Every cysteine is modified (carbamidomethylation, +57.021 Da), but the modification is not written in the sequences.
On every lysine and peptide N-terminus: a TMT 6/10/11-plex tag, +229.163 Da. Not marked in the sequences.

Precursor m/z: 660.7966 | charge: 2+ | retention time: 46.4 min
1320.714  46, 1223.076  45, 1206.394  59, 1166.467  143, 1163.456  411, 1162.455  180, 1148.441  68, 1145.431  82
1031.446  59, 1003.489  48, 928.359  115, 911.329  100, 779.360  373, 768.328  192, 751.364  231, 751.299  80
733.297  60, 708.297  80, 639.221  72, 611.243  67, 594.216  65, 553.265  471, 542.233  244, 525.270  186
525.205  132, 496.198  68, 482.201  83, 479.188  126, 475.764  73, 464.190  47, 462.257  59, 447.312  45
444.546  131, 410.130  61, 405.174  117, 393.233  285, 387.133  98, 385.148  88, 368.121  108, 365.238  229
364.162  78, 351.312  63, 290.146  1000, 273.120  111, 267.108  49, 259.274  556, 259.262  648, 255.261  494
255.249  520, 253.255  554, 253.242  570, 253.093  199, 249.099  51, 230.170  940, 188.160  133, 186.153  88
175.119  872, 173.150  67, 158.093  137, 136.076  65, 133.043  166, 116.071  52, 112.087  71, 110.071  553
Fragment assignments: y1 (175.119) | y2 (290.146) | y3 (405.174) | y4 (542.233) | y6 (768.328) | y7 (928.359) | b1 (393.233) | b2 (553.265) | b4 (779.360) | b6 (1031.446) | y1-NH3 (158.093) | y2-NH3 (273.120) | y4-NH3 (525.205) | y6-NH3 (751.299) | y7-NH3 (911.329) | a1 (365.238) | a2 (525.270) | a4 (751.364) | internal EH-H2O (249.099) | internal HD (253.093) | internal EH (267.108) | internal PEH (364.162) | internal HDD (368.121) | internal CPE (387.133) | internal PEHD (479.188) | internal PEHDD (594.216) | H immonium (110.071) | R-NH3 immonium (112.087) | C(cam) immonium (133.043) | Y immonium (136.076) | intact tag (230.170)
Candidate: YCPEHDDR
Reliability: 0.99
Mods: only the fixed ones; Mass error: +1.4 ppm; Matched intensity: 57%; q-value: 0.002; From protein: Ammonium transporter, Amt family (MGAL_10B089413, A0A8B6HFW2); Protein's organism: Mytilus galloprovincialis; Observed mass: 1319.579 Da; Order not fixed by the main ion series: P3-E4

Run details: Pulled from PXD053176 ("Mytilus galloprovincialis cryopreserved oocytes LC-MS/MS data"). Sample species: Mytilus galloprovincialis. The study tests how two cryoprotectants, dimethyl sulfoxide and ethylene glycol, affect Mediterranean mussel oocytes, either alone with flash freezing or followed by monitored slow freezing, against seawater controls. Oocytes from four females were split into five treatments. The 20 samples were TMT-labelled and pooled, so each run holds a mix of conditions. The sample: material: oocytes; multiplexed conditions: seawater control, DMSO 1.5 M, ethylene glycol 1.5 M, each cryoprotectant with flash freezing or monitored slow freezing; fraction: 1. Proteolysis was carried out with trypsin. Measurements were performed with LTQ Orbitrap Elite as the instrument.